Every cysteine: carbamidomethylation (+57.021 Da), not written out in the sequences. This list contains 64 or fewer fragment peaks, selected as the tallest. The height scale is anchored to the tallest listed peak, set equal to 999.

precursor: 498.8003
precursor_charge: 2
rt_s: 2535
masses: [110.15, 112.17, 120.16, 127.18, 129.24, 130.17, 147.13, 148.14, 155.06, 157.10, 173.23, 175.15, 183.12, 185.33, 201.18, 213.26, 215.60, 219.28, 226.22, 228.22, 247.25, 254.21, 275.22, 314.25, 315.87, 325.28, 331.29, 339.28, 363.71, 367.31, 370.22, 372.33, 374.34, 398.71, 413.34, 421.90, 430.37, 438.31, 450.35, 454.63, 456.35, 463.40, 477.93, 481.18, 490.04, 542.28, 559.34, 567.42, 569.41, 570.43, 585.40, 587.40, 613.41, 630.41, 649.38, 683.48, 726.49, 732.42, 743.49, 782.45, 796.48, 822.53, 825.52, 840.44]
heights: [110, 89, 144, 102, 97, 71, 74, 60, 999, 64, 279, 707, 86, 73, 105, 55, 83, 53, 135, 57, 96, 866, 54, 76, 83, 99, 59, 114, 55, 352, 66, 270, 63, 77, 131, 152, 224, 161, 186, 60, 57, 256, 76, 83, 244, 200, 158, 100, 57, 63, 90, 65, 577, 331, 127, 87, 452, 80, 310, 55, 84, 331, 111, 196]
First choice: [Delta:H(2)C(2)]-AGVLAEVRR
Assignment confidence: 85%
Also possible: none of these 15%
Matched intensity: 67%; Order taken from the database: none
Interpreted peaks:
| m/z | ion |
|---|---|
| 127.18 | a2+ |
| 155.06 | b2+ |
| 157.10 | y1-H2O+ |
| 175.15 | y1+ |
| 226.22 | a3+ |
| 254.21 | b3+ |
| 314.25 | y2-NH3+ |
| 315.87 | y5++ |
| 331.29 | y2+ |
| 339.28 | a4+ |
| 367.31 | b4+ |
| 372.33 | y6++ |
| 413.34 | y3-NH3+ |
| 421.90 | y7++ |
| 430.37 | y3+ |
| 438.31 | b5+ |
| 450.35 | y8++ |
| 490.04 | parent-H2O++ |
| 559.34 | y4+ |
| 567.42 | b6+ |
| 613.41 | y5-NH3+ |
| 630.41 | y5+ |
| 726.49 | y6-NH3+ |
| 743.49 | y6+ |
| 822.53 | b8+ |
| 825.52 | y7-NH3+ |

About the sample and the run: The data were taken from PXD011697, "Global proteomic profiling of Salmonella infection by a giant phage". Species of origin: Salmonella phage SPN3US. The sample: material: cells; medium: M9CA medium with glucose. Proteolysis: trypsin. What were the spectra measured on? Orbitrap Fusion Lumos. Low-resolution MS/MS; allow 0.5 m/z on fragment masses.